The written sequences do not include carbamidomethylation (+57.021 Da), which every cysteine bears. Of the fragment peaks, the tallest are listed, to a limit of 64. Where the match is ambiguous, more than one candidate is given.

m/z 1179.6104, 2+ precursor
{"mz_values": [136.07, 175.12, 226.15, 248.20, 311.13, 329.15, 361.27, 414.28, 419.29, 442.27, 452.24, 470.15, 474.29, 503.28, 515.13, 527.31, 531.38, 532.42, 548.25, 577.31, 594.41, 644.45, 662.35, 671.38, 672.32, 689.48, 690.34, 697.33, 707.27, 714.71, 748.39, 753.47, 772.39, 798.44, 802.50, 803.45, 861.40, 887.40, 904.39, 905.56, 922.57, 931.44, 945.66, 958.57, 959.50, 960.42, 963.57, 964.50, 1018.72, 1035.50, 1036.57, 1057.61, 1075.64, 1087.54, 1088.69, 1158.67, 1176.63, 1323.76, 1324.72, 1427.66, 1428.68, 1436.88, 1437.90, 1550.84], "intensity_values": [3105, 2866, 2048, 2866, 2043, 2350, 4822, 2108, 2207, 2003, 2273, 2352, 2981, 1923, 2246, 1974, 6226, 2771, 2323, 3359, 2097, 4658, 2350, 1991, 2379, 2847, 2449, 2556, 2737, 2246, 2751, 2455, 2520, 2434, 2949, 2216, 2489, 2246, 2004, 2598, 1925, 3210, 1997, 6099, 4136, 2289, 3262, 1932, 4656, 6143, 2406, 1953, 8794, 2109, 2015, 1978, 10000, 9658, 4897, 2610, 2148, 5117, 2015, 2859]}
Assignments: 248.20: y2 | 361.27: y3 | 474.29: y4 | 531.38: y5 | 644.45: y6 | 802.50: y8 | 931.44: y9 | 1018.72: y10 | 1075.64: y11 | 1176.63: y12 | 1323.76: y13 | 662.35: y13++ | 1436.88: y14 | 1550.84: y15 | 594.41: b6 | 707.27: b7 | 922.57: b9 | 1035.50: b10 | 1427.66: b14 | 1057.61: y11-H2O | 1158.67: y12-H2O | 577.31: b6-NH3 | 689.48: b7-H2O | 904.39: b9-H2O | 905.56: b9-NH3 | 452.24: a5 | 136.07: Y immonium | 532.42: y5 M+1 | 1036.57: b10 M+1 | 1324.72: y13 M+1 | 1428.68: b14 M+1 | 1437.90: y14 M+1
Best hit: TSAGYNLTNLFTGSEGTLGIITK - 99%
Modifications: none
Calculated monoisotopic mass: 2357.2115 Da
Precursor mass error: -2.2 ppm
Share of listed intensity explained: 60%
Bond coverage: 15 of 22
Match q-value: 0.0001
Neutral mass: 2357.206 Da
Order not fixed by the main ion series: T1-N6, G16-T17, T22-K23

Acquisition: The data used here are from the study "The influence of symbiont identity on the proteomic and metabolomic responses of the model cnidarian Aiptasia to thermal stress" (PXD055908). Source organism: Exaiptasia diaphana. The sample: material: host tissue fraction (symbionts removed). Protein digestion was performed with trypsin. MS/MS on Orbitrap Fusion Lumos, fragmentation by HCD. Low-resolution MS/MS; allow 0.5 m/z on fragment masses.